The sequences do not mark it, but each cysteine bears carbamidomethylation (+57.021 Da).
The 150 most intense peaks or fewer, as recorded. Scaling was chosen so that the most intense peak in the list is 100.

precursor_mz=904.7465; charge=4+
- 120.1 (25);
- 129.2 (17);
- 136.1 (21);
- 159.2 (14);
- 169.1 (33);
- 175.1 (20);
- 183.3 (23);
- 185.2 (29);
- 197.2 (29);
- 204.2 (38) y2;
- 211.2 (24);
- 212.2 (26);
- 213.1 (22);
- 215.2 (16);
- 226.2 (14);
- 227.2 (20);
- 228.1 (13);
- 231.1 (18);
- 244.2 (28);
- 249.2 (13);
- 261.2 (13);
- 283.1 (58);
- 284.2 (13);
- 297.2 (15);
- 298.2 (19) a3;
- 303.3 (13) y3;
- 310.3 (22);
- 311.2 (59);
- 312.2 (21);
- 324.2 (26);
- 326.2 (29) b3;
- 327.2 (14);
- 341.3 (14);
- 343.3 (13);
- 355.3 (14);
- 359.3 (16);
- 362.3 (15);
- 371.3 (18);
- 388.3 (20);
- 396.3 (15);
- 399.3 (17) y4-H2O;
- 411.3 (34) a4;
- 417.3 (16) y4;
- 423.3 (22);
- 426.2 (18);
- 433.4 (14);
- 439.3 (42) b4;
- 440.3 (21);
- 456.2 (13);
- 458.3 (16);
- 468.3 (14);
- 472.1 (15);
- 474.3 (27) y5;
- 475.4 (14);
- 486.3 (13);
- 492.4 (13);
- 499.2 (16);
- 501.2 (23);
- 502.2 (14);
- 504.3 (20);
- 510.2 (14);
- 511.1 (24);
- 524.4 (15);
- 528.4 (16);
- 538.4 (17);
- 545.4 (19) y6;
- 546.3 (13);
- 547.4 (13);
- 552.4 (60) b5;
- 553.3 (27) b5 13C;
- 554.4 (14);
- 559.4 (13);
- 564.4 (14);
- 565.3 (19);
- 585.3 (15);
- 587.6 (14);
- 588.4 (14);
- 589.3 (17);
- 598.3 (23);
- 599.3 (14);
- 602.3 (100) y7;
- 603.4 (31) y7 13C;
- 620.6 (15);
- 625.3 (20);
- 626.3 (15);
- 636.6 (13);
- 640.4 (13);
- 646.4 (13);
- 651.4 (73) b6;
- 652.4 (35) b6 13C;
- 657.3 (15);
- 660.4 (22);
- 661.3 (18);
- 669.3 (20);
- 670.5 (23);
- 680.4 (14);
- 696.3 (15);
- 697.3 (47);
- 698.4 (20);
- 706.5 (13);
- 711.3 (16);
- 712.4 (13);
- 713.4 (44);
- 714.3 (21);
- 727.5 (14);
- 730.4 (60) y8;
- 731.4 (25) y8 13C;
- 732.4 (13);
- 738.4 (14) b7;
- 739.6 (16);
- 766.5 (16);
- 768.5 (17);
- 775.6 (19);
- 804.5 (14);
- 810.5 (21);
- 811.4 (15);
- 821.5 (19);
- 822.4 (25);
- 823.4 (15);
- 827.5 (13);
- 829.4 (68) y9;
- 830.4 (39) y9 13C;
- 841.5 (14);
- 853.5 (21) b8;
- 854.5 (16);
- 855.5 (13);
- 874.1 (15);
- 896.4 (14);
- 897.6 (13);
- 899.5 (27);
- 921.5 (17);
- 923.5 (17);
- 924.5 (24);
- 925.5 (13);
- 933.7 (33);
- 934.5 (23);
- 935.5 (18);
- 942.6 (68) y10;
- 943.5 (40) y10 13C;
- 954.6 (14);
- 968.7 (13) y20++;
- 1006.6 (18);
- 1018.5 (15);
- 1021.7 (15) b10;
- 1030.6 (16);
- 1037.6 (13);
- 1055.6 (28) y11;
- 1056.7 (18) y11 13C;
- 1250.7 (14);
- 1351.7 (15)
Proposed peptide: IDPILVSDPAQVATM(+15.99)LAPVLTGNDLILVQGAGNVGK
P(correct): 90%
PTMs: oxidation on M15; Precursor error: -0.7 ppm; Matched intensity: 31%; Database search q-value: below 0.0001; Precursor neutral mass: 3614.957 Da; Order not fixed by the main ion series: I1-P3, P9-A10, Q11-L16, A17-L25, G35-K36

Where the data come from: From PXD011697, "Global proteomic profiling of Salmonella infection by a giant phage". Sample details: organism: Salmonella enterica serovar Typhimurium; material: cells; medium: M9CA medium with glucose. The peptides result from digestion with trypsin. Spectra were acquired on Orbitrap Fusion Lumos. Low-resolution MS/MS; allow 0.5 m/z on fragment masses.